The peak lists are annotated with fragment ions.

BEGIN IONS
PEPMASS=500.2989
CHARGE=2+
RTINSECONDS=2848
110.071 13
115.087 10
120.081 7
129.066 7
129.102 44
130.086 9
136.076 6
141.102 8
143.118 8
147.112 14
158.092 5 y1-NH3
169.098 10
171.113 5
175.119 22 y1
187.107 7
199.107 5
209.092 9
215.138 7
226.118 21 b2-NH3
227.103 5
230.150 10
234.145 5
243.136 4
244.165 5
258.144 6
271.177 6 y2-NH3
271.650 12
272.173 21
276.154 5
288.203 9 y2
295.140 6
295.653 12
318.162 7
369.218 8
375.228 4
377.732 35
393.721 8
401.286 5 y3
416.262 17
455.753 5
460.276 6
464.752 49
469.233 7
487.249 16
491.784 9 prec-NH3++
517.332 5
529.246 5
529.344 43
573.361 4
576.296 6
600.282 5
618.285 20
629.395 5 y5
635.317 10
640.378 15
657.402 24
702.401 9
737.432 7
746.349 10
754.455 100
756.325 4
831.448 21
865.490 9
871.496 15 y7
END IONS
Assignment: KNQLDLLR (prob. 90%)
Modifications: none
Molecular formula: C43H78N14O13
Monoisotopic mass: 998.5873 Da
Bonds covered: 5 of 7
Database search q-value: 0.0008
Neutral mass: 998.583 Da
Further peaks fit a co-eluting peptide: TKEAGMQPQLQIR (3+), giving b2 230.15, y3 416.26, b5 487.25, y4 529.34, y5 657.40, b7 746.35, y6 754.46

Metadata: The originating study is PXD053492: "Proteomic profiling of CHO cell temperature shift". Sample source (organism): Cricetulus griseus. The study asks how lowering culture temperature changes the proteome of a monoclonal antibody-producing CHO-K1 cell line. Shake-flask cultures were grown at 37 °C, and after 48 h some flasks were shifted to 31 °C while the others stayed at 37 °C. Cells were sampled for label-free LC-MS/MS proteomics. Recorded for this sample: strain: CHO-K1 (monoclonal antibody producing); material: cells; medium: SFM-II; treatment: temperature shift to 31 °C. enzyme=trypsin. The measurements used Orbitrap Eclipse as the mass spectrometer and HCD for fragmentation.